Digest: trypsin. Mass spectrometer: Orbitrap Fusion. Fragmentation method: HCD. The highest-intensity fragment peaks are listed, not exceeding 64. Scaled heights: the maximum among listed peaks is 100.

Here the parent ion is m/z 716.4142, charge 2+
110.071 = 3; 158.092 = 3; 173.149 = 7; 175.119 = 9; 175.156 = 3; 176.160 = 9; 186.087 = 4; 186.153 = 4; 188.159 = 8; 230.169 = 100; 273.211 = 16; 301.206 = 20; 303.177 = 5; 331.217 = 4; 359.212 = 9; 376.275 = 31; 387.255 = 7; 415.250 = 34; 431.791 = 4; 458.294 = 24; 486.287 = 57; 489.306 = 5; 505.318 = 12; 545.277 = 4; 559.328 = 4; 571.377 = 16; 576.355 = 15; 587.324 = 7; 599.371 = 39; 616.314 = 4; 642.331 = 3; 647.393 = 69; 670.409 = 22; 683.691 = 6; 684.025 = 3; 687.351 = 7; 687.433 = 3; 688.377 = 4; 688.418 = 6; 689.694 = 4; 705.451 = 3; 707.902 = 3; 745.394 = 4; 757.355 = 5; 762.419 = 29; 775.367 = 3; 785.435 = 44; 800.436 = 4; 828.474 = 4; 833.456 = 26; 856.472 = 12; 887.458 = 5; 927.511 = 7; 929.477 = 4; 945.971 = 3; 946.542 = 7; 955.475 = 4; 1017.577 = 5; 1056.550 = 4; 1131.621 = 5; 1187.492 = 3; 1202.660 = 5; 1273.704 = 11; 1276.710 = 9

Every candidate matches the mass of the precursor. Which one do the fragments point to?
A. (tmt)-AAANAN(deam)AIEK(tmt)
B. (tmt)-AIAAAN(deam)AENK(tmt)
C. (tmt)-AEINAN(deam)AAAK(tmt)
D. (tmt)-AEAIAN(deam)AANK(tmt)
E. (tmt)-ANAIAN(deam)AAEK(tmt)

E.

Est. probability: 0.99
Annotated peaks:
mz,ion
158.092,int(NA-CO)
186.087,int(NA)
230.169,whole tag
273.211,a1
301.206,b1
376.275,y1
387.255,a2
415.250,b2
458.294,a3
486.287,b3
505.318,y2
559.328,y3-NH3
571.377,a4
576.355,y3
599.371,b4
647.393,y4
670.409,b5
707.902,precursor-NH3(2+)
745.394,y5-NH3
762.419,y5
785.435,b6
828.474,a7
833.456,y6
856.472,b7
927.511,b8
946.542,y7
1017.577,y8
1056.550,b9
1131.621,y9